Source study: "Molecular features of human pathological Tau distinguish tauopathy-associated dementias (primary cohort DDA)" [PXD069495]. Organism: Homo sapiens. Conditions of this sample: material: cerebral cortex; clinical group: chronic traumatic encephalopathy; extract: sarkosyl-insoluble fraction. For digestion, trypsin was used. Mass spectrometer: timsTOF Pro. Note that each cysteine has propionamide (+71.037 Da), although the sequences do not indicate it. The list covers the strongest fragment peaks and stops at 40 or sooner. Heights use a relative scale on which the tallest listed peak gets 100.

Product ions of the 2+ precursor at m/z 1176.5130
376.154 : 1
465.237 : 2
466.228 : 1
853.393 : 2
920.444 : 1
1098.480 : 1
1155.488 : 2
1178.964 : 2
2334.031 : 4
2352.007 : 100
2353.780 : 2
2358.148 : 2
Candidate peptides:
- GSLSDSSSFLDTQCDSSVSSSGK (prob. 0.60)
Peak identities: {"y5": 465.237, "y9": 853.393, "y11": 1155.488, "parent": 2352.007}